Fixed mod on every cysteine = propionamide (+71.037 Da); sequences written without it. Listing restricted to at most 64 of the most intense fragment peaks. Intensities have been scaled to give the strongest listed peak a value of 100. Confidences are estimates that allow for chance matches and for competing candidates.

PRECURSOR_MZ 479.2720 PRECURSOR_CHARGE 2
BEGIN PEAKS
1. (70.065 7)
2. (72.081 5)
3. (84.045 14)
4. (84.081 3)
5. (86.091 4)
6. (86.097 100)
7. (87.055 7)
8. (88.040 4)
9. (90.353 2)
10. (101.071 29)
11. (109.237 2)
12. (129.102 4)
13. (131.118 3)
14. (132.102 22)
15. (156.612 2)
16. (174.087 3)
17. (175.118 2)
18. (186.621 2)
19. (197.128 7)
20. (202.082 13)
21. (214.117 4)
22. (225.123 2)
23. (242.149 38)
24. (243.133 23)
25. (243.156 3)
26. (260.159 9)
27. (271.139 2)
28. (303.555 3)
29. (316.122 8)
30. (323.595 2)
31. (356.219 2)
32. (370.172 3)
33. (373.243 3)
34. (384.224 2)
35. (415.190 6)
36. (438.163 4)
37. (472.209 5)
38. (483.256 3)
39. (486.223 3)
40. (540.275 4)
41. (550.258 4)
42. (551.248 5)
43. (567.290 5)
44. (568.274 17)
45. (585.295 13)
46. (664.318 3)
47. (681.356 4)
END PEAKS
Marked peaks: 132.102 is y1 +L, 260.159 is y2 +Q, 373.243 is y3 +I, 202.082 is b2 +NS, 316.122 is b3 +N, 415.190 is b4 +V, 472.209 is b5 +G, 585.295 is b6 +L, 242.149 is y2-18, 243.133 is y2-17, 356.219 is y3-17, 567.290 is b6-18, 568.274 is b6-17, 681.356 is b7-17, 87.055 is a1, 174.087 is a2, 214.117 is int. NV, 271.139 is int. NVG, 384.224 is int. NVGL, 72.081 is imm(V), 84.045 is imm(Q-17), 86.097 is imm(L/I), 101.071 is imm(Q)
Leading candidate: NSNVGLIQL
Posterior probability: 0.99
Runners-up: nothing close
Modifications: none
Chemical formula: C41H72N12O14
Calculated mass: 956.5291 Da
Explained intensity: 81%
Cleavages seen: 7 of 8
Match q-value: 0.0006
Cleavage: one end was not made by the enzyme

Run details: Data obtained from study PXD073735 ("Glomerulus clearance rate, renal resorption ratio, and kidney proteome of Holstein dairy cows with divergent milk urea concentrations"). Organism: Bos taurus. The study asks why Holstein dairy cows with high milk urea concentrations have lower renal clearance of urea, uric acid and creatinine. It compares renal clearance and the kidney cortex and medulla proteome of 9 high-milk-urea cows with 9 low-milk-urea cows kept on the same diet. The sample: strain: German Holstein; material: kidney cortex and medulla; medium: total mixed ration, 15% crude protein. Digestion enzyme: trypsin. Mass spectrometer used: Q Exactive HF.